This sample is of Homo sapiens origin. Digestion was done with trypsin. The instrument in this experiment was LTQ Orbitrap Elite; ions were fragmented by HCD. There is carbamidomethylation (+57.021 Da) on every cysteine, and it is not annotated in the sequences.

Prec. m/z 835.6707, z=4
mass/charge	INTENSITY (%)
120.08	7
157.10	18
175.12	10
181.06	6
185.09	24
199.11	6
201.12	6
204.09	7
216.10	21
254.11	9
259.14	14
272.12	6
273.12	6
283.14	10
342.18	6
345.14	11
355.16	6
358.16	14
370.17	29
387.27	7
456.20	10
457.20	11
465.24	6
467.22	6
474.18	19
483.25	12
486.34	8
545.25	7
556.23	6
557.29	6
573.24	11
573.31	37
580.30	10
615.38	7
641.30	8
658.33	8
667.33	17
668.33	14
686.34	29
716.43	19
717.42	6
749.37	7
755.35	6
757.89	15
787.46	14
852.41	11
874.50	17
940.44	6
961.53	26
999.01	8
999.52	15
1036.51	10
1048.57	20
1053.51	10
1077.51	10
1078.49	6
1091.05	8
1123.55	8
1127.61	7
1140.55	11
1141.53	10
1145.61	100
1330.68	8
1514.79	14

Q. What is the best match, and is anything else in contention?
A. SQEEVLPSSTTPSPGGALSPSGQPSSSATEVVLR (99%)

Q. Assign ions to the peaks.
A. 1145.61 is y11 | 573.31 is y11++ | 370.17 is internal PSGQ | 686.34 is b6 | 961.53 is y9 | 185.09 is internal PS | 216.10 is b2 | 1048.57 is y10 | 716.43 is y6 | 474.18 is b4 | 157.10 is internal PS-CO | 874.50 is y8 | 999.52 is y21++ isotope | 757.89 is y15++ | 1514.79 is y15 | 787.46 is y7 | 668.33 is b6-H2O | 358.16 is internal EEV | 852.41 is b8-H2O | 573.24 is b5 | 345.14 is b3 | 283.14 is internal GQP | 175.12 is y1 | 1141.53 is b11-H2O | 254.11 is internal PSS-H2O | 486.34 is y4 | 1330.68 is y13 | 1091.05 is y23++ | 999.01 is y21++ | 615.38 is y5 | 1127.61 is y11-H2O | 749.37 is y15-NH3++ | 387.27 is y3 | 467.22 is internal PSGQP | 940.44 is b9-NH3 | 272.12 is internal PSS | 201.12 is internal LS | 273.12 is internal SGQ | 556.23 is b5-NH3